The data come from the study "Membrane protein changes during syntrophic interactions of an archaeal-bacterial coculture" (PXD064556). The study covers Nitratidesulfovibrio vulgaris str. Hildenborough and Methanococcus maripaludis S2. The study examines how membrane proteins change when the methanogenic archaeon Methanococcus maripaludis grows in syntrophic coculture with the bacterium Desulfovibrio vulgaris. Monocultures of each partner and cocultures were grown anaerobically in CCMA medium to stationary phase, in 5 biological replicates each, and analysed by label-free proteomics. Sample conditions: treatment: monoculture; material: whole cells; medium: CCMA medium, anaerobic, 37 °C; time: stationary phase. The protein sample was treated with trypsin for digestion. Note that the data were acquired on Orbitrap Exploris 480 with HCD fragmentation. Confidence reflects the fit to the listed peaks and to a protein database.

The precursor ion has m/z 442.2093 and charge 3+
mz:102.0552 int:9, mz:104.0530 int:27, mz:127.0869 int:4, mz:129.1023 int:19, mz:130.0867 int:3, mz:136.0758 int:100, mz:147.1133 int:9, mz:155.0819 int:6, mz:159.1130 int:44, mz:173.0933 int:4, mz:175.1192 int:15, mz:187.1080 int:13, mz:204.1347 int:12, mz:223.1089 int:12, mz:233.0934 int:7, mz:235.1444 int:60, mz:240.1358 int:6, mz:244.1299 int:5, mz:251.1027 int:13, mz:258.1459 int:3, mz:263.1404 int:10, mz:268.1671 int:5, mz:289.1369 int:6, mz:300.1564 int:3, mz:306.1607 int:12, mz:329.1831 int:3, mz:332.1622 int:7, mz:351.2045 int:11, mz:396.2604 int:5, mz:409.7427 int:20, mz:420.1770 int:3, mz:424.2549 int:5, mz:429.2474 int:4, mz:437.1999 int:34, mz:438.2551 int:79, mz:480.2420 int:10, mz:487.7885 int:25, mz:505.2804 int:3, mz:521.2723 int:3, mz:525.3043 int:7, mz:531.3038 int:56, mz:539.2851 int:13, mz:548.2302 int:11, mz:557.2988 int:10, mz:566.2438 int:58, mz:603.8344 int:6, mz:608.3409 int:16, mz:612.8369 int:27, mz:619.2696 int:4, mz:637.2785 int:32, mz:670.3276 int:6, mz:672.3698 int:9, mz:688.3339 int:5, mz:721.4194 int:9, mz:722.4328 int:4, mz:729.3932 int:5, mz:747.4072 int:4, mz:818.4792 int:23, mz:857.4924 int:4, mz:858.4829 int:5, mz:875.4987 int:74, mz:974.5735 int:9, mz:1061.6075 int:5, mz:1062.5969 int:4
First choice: EKALDMAEMMR - confident, 99%
Molecular formula: C53H93N15O18S3
Calculated mass: 1323.5985 Da
From protein: Fructose-1,6-bisphosphate aldolase/phosphatase (fbp, Q6M0F4)
Residues: 321-331
Neutral mass: 1323.606 Da
Residues whose order the peaks leave open: E1-K2, L4-D5
Peak annotations: 102.0552 a1, 104.0530 M immonium, 175.1192 y1, 240.1358 b2-18, 258.1459 b2, 289.1369 y2-17, 300.1564 ALD internal, 306.1607 y2, 329.1831 b3, 420.1770 y3-17, 424.2549 b4-18, 437.1999 y3, 539.2851 b5-18, 548.2302 y4-18, 557.2988 b5, 566.2438 y4, 619.2696 y5-18, 637.2785 y5, 670.3276 b6-18, 688.3339 b6
Looks chimeric with: VYSVGPLKEFGK (3+, m/z 441.92): 147.1133 y1, 204.1347 y2, 263.1404 b2, 351.2045 y3, 608.3409 y5, 818.4792 y7, 875.4987 y8, 974.5735 y9, 1061.6075 y10